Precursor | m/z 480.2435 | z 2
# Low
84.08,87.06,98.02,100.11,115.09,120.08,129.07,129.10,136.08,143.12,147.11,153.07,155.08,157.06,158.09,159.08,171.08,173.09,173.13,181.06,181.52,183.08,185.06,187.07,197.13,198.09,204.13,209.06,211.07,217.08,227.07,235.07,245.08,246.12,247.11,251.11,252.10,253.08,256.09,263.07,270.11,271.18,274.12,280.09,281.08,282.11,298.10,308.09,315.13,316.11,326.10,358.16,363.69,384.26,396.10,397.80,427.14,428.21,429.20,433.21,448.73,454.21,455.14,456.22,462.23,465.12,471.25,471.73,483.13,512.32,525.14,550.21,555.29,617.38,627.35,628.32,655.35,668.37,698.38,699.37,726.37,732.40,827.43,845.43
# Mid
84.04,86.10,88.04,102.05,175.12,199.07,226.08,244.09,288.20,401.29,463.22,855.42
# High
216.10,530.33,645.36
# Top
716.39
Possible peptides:
* NEADELLR - confident
Elemental formula: C39H66N12O16; Calculated mass: 958.4720 Da; Intensity explained: 70%; Backbone bonds with an ion: 7 of 7; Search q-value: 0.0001; Organism: Pisum sativum
Peak annotations: immonium E-H2O 84.04, immonium L/I 86.10, a1 87.06, immonium D 88.04, immonium E 102.05, y1-NH3 158.09, internal-AD-CO 159.08, y1 175.12, internal-AD 187.07, a2 216.10, internal-DE-CO 217.08, b2-H2O 226.08, b2-NH3 227.07, b2 244.09, internal-DE 245.08, y2-NH3 271.18, y2 288.20, b3-NH3 298.10, b3 315.13, internal-EAD 316.11, internal-DEL 358.16, y3-NH3 384.26, y3 401.29, internal-ADEL 429.20, internal-DELL 471.25, prec-NH3^2 471.73, y4-H2O 512.32, y4 530.33, y5-H2O 627.35, y5-NH3 628.32, y5 645.36, y6-H2O 698.38, y6-NH3 699.37, y6 716.39, y7-H2O 827.43, y7 845.43

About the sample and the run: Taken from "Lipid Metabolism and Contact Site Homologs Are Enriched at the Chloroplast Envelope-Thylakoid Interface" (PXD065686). Organism: Lathyrus oleraceus. Proteins were subjected to digestion with trypsin. Measured on Orbitrap Eclipse.